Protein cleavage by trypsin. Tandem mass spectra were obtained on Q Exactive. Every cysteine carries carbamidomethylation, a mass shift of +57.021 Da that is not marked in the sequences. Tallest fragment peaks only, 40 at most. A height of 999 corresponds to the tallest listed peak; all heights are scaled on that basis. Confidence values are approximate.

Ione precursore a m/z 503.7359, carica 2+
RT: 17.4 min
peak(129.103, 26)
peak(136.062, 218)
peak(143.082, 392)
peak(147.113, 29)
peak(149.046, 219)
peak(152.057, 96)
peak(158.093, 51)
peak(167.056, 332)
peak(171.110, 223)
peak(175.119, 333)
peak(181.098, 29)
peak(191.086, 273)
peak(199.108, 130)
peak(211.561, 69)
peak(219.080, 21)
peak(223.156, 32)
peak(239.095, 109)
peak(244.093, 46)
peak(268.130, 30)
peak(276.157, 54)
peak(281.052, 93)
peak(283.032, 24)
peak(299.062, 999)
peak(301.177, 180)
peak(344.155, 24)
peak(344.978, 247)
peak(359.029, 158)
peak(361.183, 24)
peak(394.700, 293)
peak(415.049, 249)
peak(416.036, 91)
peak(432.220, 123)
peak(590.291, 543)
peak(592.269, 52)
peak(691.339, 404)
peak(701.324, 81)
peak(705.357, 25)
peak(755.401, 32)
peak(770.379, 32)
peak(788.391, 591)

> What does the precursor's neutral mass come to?
M = (m/z − 1.00728) × 2 = 1005.457 Da.

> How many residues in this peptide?
The peptide is 10 residues long.

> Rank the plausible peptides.
SMPTSAAADR (secure)

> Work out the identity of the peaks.
158.09 -> y1-NH3+; 175.12 -> y1+; 191.09 -> a2+; 219.08 -> b2+; 344.16 -> y3-NH3+; 361.18 -> y3+; 394.70 -> y8++; 432.22 -> y4+; 590.29 -> y6+; 691.34 -> y7+; 770.38 -> y8-H2O+; 788.39 -> y8+

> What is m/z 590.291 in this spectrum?
The ion y6+ gives the peak at m/z 590.291; it corresponds to the last 6 residues (SAAADR), charge 1+.